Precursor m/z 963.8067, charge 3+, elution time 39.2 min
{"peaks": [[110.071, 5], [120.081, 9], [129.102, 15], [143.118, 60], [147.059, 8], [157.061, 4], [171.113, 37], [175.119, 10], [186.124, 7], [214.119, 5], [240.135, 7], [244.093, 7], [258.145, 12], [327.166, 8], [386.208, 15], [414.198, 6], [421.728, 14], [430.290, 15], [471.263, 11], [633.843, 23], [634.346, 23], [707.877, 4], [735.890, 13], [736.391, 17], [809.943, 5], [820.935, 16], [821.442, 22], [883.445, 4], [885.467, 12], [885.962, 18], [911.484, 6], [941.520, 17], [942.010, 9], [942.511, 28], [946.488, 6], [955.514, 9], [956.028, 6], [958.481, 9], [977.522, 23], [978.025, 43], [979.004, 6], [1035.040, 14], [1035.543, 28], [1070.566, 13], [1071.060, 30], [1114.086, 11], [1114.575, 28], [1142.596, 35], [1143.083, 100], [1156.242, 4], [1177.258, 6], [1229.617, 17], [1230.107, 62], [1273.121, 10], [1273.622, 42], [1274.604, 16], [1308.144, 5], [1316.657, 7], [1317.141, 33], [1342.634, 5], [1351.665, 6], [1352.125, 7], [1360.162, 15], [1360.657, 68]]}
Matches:
#1 AVSSSC(+71.04)GSADALEGLGFPLDVAPEDVRR - fairly confident, 90%
Mods: propionamide on C6
Chemical formula: C122H197N35O44S
Monoisotopic mass: 2888.3974 Da
Precursor error: +0.3 ppm
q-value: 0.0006
Species: Akkermansia muciniphila
Neutral mass: 2888.398 Da
Annotation:
120.081  immonium F
143.118  a2
171.113  b2
175.119  y1
240.135  b3-18
258.145  b3
327.166  b4-18
386.208  y6^2
414.198  b5-18
421.728  y7^2
430.290  y3
471.263  y8^2
633.843  y11^2
634.346  y11^2 13C
735.890  y13^2
736.391  y13^2 13C
820.935  y15^2
821.442  y15^2 13C
885.467  y16^2
885.962  y16^2 13C
941.520  y8
942.010  y17^2
977.522  y18^2
978.025  y18^2 13C
1035.040  y19^2
1035.543  y19^2 13C
1070.566  y20^2
1071.060  y20^2 13C
1114.086  y21^2
1142.596  y22^2
1229.617  y23^2
1273.121  y24^2
1308.144  y25-17^2
1316.657  y25^2
1351.665  y26-17^2
1360.162  y26^2

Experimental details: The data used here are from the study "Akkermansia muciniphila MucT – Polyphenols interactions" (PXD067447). This sample is of Akkermansia muciniphila ATCC BAA-835 origin. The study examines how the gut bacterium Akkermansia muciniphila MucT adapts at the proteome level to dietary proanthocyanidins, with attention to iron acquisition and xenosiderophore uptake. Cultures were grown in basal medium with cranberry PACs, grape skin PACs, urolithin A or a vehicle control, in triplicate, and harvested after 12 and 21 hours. Digestion: trypsin. Fragment spectra were generated by HCD and measured on Orbitrap Exploris 480.